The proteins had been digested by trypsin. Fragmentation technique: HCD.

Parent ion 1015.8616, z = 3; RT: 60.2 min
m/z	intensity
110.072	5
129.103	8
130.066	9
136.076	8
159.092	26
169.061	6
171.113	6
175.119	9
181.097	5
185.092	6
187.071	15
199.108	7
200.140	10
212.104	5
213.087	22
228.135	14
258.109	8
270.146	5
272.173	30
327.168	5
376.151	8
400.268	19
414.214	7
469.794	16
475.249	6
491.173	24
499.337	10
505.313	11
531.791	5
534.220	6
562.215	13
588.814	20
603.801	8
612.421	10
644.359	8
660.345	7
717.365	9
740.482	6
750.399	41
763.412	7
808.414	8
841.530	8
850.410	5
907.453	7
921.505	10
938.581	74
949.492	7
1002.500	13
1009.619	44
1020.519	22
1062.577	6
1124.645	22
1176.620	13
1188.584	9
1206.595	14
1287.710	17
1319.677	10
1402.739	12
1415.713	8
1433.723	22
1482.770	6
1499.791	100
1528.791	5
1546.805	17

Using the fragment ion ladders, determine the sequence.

A neutral mass of 3044.563 Da follows from the precursor at m/z 1015.8616 with charge 3+.

y ions, from the C-terminus, starting at water plus a proton (19.018):
y1 175.119: +156.101 = R
y2 272.173: +97.054 = P
y3 400.268: +128.095 = K
y4 499.337: +99.069 = V
y5 612.421: +113.084 = L/I
y6 740.482: +128.061 = Q
y7 841.530: +101.048 = T
y8 938.581: +97.051 = P
y9 1009.619: +71.038 = A
y10 1124.645: +115.026 = D
y11 1287.710: +163.065 = Y
y12 1402.739: +115.029 = D
y13 1499.791: +97.052 = P
MH+ exceeds the last y ion by 1545.78, corresponding to a gap, not read here

Here is the b series, read from the N-terminus and starting from a proton (1.007):
b ion 187.071: +186.064 = a gap consistent with W, or A + D, or E + G
b ion 258.109: +71.038 = A
b ion 850.410: +592.301 = a gap, not read here
b ion 1020.519: +170.109 = a gap consistent with A + V, or G + L/I
b ion 1206.595: +186.076 = W
b ion 1319.677: +113.082 = L/I
b ion 1433.723: +114.046 = N
b ion 1546.805: +113.082 = L/I

Partial sequence: [186.064 Da]A[592.301 Da][170.109 Da]WLNLPDYDAPTQLVKPR. L = Leu or Ile.

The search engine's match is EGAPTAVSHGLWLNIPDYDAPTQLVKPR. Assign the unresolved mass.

Gap 186.064 -> EG (186.064)
Gap 592.301 -> PTAVSH (592.297)
Gap 170.109 -> GL (170.106)
Calculated mass 3044.572 Da; observed 3044.563 Da.

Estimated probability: 0.99
Annotated peaks:
ion	m/z
immonium H	110.072
immonium Y	136.076
immonium W	159.092
b2-H2O	169.061
internal AV	171.113
y1	175.119
internal PT-H2O	181.097
internal PD-CO	185.092
b2	187.071
internal PT	199.108
internal LN-CO	200.140
internal PD	213.087
internal LN	228.135
b3	258.109
internal APT	270.146
y2	272.173
internal PTQ	327.168
internal PDY	376.151
y3	400.268
internal WLN	414.214
y8²⁺	469.794
y4	499.337
y9²⁺	505.313
internal PDYDA	562.215
b12²⁺	603.801
y5	612.421
y11²⁺	644.359
b13²⁺	660.345
b14²⁺	717.365
y6	740.482
y13²⁺	750.399
y7	841.530
b9	850.410
y8	938.581
b11-H2O	1002.500
y9	1009.619
b11	1020.519
y10	1124.645
b12-H2O	1188.584
b12	1206.595
y11	1287.710
b13	1319.677
y12	1402.739
b14-H2O	1415.713
b14	1433.723
y13-NH3	1482.770
y13	1499.791
b15-H2O	1528.791
b15	1546.805